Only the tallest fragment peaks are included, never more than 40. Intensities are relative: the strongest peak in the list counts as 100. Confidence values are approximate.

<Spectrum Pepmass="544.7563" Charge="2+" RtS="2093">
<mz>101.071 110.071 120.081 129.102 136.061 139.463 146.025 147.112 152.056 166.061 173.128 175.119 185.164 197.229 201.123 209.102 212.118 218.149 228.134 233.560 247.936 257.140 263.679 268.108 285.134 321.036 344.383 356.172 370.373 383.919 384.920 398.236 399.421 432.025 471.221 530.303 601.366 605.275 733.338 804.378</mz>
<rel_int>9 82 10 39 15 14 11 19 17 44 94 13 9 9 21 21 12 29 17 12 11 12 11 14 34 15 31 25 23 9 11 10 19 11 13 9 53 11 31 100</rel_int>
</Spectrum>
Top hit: FHAGANVGCGR [secure, 99%]
Calculated monoisotopic mass: 1087.4981 Da | Precursor error: -0.1 ppm | Explained intensity: 35% | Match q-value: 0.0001 | Source protein: Large ribosomal subunit protein bL27 (rpmA, P0A7M0) | Position in protein: 45-55 | Precursor neutral mass: 1087.498 Da
Explained peaks:
110.071	imm H
120.081	imm F
175.119	y1
257.140	a2
285.134	b2
356.172	b3
471.221	y10^2
605.275	y6
733.338	y8
804.378	y9

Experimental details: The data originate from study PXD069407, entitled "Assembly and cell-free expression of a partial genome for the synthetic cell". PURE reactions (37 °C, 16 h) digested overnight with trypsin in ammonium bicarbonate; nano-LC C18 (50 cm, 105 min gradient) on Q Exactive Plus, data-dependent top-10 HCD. Recorded for this sample: material: cell-free expression reaction (PURE system); time: 16 h at 37 °C; extract: tryptic digest. The digestion used trypsin.